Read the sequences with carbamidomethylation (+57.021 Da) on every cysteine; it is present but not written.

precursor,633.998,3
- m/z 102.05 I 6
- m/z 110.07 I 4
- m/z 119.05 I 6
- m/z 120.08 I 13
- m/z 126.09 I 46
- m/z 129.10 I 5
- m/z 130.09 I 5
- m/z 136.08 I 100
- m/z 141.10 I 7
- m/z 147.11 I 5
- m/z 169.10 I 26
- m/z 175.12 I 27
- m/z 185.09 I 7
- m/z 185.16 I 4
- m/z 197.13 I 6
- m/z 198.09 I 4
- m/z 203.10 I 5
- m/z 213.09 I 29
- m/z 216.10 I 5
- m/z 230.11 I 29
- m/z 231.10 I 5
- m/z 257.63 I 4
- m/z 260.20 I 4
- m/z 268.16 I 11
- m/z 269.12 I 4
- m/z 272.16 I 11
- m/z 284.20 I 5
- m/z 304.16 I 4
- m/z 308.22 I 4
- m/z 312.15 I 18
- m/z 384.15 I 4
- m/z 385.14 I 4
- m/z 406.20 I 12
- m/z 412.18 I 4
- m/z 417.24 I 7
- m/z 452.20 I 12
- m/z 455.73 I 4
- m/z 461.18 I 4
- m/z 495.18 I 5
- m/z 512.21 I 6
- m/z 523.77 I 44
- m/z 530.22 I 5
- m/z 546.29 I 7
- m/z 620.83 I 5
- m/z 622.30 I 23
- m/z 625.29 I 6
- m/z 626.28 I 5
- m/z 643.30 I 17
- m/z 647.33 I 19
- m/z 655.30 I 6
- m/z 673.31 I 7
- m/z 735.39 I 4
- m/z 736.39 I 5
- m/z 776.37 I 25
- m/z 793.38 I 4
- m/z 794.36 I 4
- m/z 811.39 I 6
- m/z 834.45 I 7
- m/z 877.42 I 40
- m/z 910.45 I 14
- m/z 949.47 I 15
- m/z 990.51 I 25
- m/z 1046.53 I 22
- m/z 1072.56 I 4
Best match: QDASQLPAVLTETEIER
ID confidence: 90%
PTMs: none | Cleavages seen: 11 of 16 | Order taken from the database: Q1-Q5, P7-A8
Labelled peaks:
102.05 → imm(E)
175.12 → y1+
216.10 → a2+
268.16 → internal PAV
284.20 → internal AVL
304.16 → y2+
384.15 → b4-H2O+
385.14 → b4-NH3+
417.24 → y3+
461.18 → internal TETE
512.21 → b5-H2O+
530.22 → b5+
546.29 → y4+
625.29 → b6-H2O+
626.28 → b6-NH3+
643.30 → b6+
647.33 → y5+
776.37 → y6+
793.38 → b8-H2O+
794.36 → b8-NH3+
811.39 → b8+
877.42 → y7+
910.45 → b9+
990.51 → y8+

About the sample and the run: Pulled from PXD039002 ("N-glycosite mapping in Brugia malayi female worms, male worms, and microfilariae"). Species sampled: Brugia malayi. Sample conditions: material: whole worms; time: adult female; treatment: PNGase F deglycosylation in 18O water; extract: total tryptic peptides (no enrichment). Proteins were cut into peptides with trypsin. Run on Q Exactive, fragmented with HCD.